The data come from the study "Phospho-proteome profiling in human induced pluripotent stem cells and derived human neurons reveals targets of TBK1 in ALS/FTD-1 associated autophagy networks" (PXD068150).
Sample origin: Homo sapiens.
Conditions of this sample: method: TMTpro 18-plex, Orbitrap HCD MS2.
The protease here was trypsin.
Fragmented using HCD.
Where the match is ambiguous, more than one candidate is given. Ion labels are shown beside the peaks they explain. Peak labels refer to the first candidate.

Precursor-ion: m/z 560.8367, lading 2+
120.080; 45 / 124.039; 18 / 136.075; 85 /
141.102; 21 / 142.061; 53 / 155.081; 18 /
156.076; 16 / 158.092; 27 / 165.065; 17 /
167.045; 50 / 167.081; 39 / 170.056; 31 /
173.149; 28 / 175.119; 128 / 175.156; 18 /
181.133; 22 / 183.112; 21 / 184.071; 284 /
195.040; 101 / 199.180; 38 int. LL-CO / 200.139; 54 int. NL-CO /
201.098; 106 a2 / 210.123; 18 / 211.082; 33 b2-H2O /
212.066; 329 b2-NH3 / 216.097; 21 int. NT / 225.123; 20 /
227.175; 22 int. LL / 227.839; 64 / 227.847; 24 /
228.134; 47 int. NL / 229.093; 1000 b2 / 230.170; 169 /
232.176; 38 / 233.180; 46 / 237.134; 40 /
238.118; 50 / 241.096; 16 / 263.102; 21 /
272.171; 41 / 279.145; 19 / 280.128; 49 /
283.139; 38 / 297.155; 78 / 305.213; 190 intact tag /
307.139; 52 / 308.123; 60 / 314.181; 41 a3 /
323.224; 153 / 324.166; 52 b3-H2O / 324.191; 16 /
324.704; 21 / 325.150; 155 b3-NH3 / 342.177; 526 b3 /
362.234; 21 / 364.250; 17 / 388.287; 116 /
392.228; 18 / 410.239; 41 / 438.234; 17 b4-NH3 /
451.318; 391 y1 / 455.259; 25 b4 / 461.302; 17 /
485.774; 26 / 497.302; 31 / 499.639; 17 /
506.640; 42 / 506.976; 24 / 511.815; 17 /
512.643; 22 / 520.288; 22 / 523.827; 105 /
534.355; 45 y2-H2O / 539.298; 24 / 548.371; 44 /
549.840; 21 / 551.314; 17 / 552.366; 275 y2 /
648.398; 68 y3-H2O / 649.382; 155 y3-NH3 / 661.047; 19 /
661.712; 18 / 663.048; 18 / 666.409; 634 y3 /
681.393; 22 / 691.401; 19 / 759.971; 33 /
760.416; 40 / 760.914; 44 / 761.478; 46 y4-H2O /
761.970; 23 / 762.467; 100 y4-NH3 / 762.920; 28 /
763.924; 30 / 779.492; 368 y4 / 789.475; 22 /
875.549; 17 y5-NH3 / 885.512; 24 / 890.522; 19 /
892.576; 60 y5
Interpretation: NNLLNTK(+304.21) (99%)
Calculated monoisotopic mass: 1119.6573 Da
Error: +1.4 ppm
Matched intensity: 61%
Cleavages seen: 5 of 6
Species: Homo sapiens
Stretches of unproven order: none